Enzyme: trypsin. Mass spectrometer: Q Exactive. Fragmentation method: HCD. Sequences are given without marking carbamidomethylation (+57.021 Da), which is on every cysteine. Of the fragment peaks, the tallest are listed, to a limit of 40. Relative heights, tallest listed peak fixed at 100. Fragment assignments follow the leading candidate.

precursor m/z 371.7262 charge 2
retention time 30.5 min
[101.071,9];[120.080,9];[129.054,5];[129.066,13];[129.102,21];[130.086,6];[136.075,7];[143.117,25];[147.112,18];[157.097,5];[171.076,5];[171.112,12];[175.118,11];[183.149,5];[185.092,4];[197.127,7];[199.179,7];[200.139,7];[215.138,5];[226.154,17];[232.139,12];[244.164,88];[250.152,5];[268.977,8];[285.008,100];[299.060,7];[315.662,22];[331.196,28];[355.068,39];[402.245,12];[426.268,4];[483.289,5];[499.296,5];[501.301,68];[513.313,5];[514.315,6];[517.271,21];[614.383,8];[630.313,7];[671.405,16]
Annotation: 147.11 is y1 | 244.16 is y2 | 501.30 is y5 | 614.38 is y6 | 129.10 is y1-H2O | 130.09 is y1-NH3 | 226.15 is y2-H2O | 426.27 is y4-H2O | 483.29 is y5-H2O | 101.07 is a1
Likeliest peptide: QLGSLPK (probable)
PTMs: none
Molecular formula: C33H59N9O10
Calculated mass: 741.4385 Da
Error: -0.9 ppm
Intensity explained: 37%
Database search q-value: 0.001